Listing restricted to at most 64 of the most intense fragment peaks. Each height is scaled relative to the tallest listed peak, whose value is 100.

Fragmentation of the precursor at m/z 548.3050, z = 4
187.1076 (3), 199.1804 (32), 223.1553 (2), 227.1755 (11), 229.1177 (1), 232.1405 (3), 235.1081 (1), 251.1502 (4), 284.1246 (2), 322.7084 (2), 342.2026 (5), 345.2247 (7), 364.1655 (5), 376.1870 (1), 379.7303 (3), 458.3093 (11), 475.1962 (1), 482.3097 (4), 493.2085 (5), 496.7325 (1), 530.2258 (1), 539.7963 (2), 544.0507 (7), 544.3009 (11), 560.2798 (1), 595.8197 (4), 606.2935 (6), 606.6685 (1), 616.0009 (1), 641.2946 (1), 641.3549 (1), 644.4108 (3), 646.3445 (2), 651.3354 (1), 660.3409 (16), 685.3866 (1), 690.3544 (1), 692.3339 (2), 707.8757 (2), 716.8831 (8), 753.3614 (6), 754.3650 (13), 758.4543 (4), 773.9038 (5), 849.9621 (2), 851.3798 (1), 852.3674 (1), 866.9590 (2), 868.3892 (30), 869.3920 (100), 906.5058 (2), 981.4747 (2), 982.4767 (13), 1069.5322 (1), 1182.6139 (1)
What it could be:
- HLQLAIRNDEELNK(cm)LLGR - 75%
Fragment annotation: {"b11^2": 660.3409, "y4": 458.3093, "prec-NH3^4 isotope": 544.3009, "b12^2": 716.8831, "prec-NH3^4": 544.0507, "y3": 345.2247, "b13^2": 773.9038, "b10^2": 595.8197, "b2": 251.1502, "y6": 758.4543, "y5": 644.4108, "y2": 232.1405, "y6^2": 379.7303, "a2": 223.1553, "b14^2": 866.9590, "y14^2": 849.9621, "y15^2": 906.5058, "y5^2": 322.7084, "b12-H2O^2": 707.8757, "b15^3": 616.0009, "b11-H2O^2": 651.3354}

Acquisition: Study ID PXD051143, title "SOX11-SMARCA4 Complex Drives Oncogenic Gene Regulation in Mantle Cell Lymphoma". Sample origin: Homo sapiens. Protease: trypsin. Fragment spectra were generated by HCD and measured on Orbitrap Fusion Lumos.